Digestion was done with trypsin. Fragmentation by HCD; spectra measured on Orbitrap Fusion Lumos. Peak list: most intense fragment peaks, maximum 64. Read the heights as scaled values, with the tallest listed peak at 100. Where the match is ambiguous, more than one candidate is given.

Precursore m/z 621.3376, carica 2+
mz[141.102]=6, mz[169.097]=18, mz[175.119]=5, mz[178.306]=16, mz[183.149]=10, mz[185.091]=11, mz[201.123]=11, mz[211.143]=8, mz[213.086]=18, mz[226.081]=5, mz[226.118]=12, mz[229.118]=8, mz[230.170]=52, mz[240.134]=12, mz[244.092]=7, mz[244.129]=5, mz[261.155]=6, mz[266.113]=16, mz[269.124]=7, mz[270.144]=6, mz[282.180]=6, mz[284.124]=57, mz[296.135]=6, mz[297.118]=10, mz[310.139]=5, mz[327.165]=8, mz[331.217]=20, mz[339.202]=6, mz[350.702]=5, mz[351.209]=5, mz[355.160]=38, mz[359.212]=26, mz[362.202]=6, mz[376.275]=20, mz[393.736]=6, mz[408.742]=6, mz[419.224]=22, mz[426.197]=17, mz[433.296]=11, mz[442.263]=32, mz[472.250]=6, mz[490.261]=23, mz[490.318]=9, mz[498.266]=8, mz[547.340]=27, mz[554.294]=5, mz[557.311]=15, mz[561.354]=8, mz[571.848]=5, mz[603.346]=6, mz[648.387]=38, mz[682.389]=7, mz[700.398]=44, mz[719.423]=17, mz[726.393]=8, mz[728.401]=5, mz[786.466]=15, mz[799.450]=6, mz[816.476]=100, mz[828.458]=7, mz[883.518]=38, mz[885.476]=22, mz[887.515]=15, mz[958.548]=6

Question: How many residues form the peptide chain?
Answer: It has 11 residues.

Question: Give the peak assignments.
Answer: 376.275 y1 +K[TMT6plex], 490.318 y2 +N, 547.340 y3 +G, 648.387 y4 +T, 719.423 y5 +A, 816.476 y6 +P, 408.742 y6(2+), 887.515 y7 +A, 958.548 y8 +A, 213.086 b2 +DP, 284.124 b3 +A, 355.160 b4 +A, 426.197 b5 +A, 351.209 y5-H2O(2+), 799.450 y6-NH3, 266.113 b3-H2O, 185.091 a2, 327.165 a4, 141.102 PA-CO internal, 169.097 PA internal, 240.134 PAA internal, 270.144 PAT internal, 230.170 whole tag

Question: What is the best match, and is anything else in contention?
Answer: DPAAAPATGNK[TMT6plex]
Confidence: near certain, 99%

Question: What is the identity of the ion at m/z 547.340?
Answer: That peak, m/z 547.340, is y3: the last 3 residues (GNK), charge 1+.

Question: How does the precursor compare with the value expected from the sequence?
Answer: The mass error is -0.7 ppm, as the calculated m/z is 621.3380.

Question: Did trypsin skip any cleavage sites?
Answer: No missed sites.